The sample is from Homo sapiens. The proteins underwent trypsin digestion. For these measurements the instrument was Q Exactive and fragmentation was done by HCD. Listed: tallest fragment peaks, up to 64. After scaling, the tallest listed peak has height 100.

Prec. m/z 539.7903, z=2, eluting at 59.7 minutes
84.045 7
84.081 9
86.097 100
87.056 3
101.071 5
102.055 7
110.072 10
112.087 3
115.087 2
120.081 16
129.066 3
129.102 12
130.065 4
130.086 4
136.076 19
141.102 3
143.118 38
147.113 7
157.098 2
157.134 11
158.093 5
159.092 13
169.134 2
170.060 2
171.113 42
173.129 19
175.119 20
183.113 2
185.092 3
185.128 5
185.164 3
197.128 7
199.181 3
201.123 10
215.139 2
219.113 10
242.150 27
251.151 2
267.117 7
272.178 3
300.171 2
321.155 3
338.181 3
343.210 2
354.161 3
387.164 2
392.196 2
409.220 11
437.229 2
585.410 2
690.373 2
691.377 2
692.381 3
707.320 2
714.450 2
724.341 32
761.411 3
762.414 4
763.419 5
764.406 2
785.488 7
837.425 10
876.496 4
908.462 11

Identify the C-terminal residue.
Arginine, symbol R.

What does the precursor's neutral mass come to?
From (m/z − 1.00728) × 2 we get 1077.566 Da.

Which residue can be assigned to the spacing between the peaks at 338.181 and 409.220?
Delta = 71.039; match: alanine (A) (residue mass 71.037).

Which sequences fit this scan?
- GLALWEAYR (very high)

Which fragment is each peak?
84.045 (Imm-E-H2O) | 86.097 (Imm-L/I) | 102.055 (Imm-E) | 112.087 (Imm-R-NH3) | 136.076 (Imm-Y) | 143.118 (a2) | 157.134 (int(LA-CO)) | 158.093 (y1-NH3) | 159.092 (Imm-W) | 171.113 (b2) | 175.119 (y1) | 185.128 (int(LA)) | 242.150 (b3) | 272.178 (int(LW-CO)) | 300.171 (int(LW)) | 321.155 (y2-NH3) | 338.181 (y2) | 354.161 (y5-NH3++) | 387.164 (int(WEA)) | 392.196 (y3-NH3) | 409.220 (y3) | 707.320 (y5-NH3) | 724.341 (y5) | 837.425 (y6) | 908.462 (y7)

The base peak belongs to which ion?
mz=86.097; ion=Imm-L/I; description=the immonium ion of leucine or isoleucine

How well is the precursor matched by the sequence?
The calculated m/z is 539.7876, so the error is +4.9 ppm.

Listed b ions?
b2 and b3.